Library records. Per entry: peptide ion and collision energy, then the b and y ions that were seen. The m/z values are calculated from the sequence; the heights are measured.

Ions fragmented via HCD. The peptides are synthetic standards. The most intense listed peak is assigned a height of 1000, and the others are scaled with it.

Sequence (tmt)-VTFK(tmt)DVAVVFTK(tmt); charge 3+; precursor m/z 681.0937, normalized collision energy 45
BEGIN PEAKS
mz[329.24]=260 b1
mz[376.28]=300 y1
mz[430.29]=150 b2
mz[467.81]=40 b4(2+)
mz[477.32]=310 y2
mz[525.32]=1000 b5(2+)
mz[574.86]=310 b6(2+)
mz[577.35]=80 b3
mz[610.38]=510 b7(2+)
mz[624.39]=340 y3
mz[659.91]=180 b8(2+)
mz[709.44]=60 b9(2+)
mz[723.46]=220 y4
mz[806.50]=10 y10(2+)
mz[822.53]=100 y5
mz[857.02]=20 y11(2+)
mz[934.61]=20 b4
mz[992.63]=90 y7
mz[1049.64]=150 b5
mz[1107.66]=30 y8
mz[1148.71]=50 b6
mz[1219.75]=80 b7
mz[1318.81]=30 b8
END PEAKS

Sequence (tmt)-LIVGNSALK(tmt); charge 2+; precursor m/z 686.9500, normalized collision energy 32
BEGIN PEAKS
mz[343.25]=1000 b1
mz[376.28]=510 y1
mz[456.34]=910 b2
mz[489.36]=230 y2
mz[555.41]=560 b3
mz[560.40]=190 y3
mz[612.43]=150 b4
mz[647.43]=220 y4
mz[726.47]=170 b5
mz[761.47]=190 y5
mz[813.50]=150 b6
mz[818.49]=870 y6
mz[884.54]=230 b7
mz[917.56]=830 y7
mz[997.62]=210 b8
mz[1030.65]=640 y8
END PEAKS

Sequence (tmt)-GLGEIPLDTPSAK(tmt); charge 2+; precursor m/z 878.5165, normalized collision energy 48
BEGIN PEAKS
mz[287.19]=570 b1
mz[376.28]=280 y1
mz[400.28]=300 b2
mz[447.31]=140 y2
mz[457.30]=520 b3
mz[534.34]=70 y3
mz[586.34]=1000 b4
mz[631.40]=210 y4
mz[699.42]=110 b5
mz[732.45]=70 y5
mz[847.47]=20 y6
mz[1024.59]=20 b8
END PEAKS

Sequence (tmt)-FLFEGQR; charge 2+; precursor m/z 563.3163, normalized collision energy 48
BEGIN PEAKS
mz[175.12]=810 y1
mz[303.18]=50 y2
mz[360.20]=510 y3
mz[377.24]=1000 b1
mz[489.24]=80 y4
mz[490.32]=890 b2
mz[636.31]=120 y5
mz[637.39]=330 b3
mz[749.39]=110 y6
mz[766.43]=110 b4
mz[823.46]=50 b5
END PEAKS

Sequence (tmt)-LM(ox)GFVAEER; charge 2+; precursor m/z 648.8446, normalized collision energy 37
BEGIN PEAKS
mz[175.12]=730 y1
mz[304.16]=1000 y2
mz[343.25]=370 b1
mz[433.20]=40 y3
mz[490.29]=50 b2
mz[504.24]=80 y4
mz[547.31]=70 b3
mz[603.31]=60 y5
mz[694.38]=150 b4
mz[750.38]=50 y6
mz[793.45]=130 b5
mz[807.40]=280 y7
mz[954.43]=30 y8
mz[993.53]=90 b7
mz[1122.57]=30 b8
END PEAKS